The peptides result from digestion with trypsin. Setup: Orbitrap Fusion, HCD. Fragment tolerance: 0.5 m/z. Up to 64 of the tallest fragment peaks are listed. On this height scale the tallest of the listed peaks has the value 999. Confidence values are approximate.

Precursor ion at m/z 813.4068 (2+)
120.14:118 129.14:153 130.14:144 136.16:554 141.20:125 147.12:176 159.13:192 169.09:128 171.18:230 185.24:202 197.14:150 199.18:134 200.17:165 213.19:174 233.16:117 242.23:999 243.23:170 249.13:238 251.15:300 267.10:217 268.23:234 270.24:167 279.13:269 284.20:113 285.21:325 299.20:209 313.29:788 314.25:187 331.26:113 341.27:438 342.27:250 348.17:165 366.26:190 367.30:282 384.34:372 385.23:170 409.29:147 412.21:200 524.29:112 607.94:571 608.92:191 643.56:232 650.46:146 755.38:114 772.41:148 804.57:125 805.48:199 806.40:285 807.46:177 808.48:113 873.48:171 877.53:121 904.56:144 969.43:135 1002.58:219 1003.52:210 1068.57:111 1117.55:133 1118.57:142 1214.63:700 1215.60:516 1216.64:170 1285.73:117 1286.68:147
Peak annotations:
147.12 → y1 +K
409.29 → y3 +YV
524.29 → y4 +N[+0.9840]
772.41 → y6 +TF
873.48 → y7 +T
1002.58 → y8 +E
1117.55 → y9 +D
1214.63 → y10 +P
607.94 → y10++
1285.73 → y11 +A
643.56 → y11++
129.14 → b2 +AG
242.23 → b3 +L
341.27 → b4 +V
412.21 → b5 +A
755.38 → y6-NH3
313.29 → a4
384.34 → a5
804.57 → precursor-H2O++
120.14 → imm. F
136.16 → imm. Y
1215.60 → y10 iso1
Shortlist: {"AGLVAPDETTFN[+0.9840]YVK": "99%"}
Modified residues: deamidation on N12
Elemental formula: C74H112N16O25
Precursor mass error: +0.4 ppm
Intensity explained: 48%
Backbone bonds with an ion: 11 of 14
Precursor neutral mass: 1624.799 Da